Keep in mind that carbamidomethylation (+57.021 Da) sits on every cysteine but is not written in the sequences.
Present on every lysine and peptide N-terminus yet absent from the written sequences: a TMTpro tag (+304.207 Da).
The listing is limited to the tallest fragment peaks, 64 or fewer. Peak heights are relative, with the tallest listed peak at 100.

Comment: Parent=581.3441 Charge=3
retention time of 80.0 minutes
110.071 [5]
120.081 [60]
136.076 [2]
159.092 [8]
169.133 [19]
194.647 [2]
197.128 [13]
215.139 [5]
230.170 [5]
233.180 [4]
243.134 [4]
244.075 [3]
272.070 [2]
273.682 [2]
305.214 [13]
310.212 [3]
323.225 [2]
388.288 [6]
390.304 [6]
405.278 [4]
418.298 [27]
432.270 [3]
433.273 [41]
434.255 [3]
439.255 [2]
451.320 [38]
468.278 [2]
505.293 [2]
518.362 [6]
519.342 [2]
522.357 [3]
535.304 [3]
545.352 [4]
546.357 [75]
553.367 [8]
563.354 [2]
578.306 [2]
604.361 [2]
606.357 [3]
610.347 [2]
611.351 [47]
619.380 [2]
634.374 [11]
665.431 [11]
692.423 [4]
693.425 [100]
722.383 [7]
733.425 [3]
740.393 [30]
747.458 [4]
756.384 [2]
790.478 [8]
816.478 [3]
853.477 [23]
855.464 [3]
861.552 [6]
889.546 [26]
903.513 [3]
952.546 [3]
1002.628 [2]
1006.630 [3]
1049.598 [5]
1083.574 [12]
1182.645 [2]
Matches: {"QIFPVLECK": 0.99}
Modified residues: only the fixed ones; Formula: C68[13C]14H134N14[15N]4O20S; Precursor mass error: +0.6 ppm; Bond coverage: 8 of 8; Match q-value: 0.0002; Protein match: ATP-dependent RNA helicase SUPV3L1, mitochondrial (Supv3l1, Q5EBA1); Location: 168-176; Residues the ladder does not order: none
Peak annotations: 120.081 (imm(F)) | 169.133 (int. PV-CO) | 197.128 (int. PV) | 215.139 (int. LE-CO) | 243.134 (int. LE) | 305.214 (intact tag) | 310.212 (int. PVL) | 405.278 (a_1) | 433.273 (b_1) | 439.255 (int. PVLE) | 451.320 (y_1) | 518.362 (a_2) | 546.357 (b_2) | 611.351 (y_2) | 665.431 (a_3) | 693.425 (b_3) | 722.383 (y_3-H2O) | 740.393 (y_3) | 790.478 (b_4) | 853.477 (y_4) | 861.552 (a_5) | 889.546 (b_5) | 952.546 (y_5) | 1002.628 (b_6) | 1049.598 (y_6)

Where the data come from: Organism of origin: Rattus norvegicus. Sample conditions: material: hippocampus; time: aged (70 weeks old at start); tmt mix: ethanol gavage and water gavage rats; fraction: 14. The peptides come from proteins digested with trypsin. Data acquired on Q Exactive HF.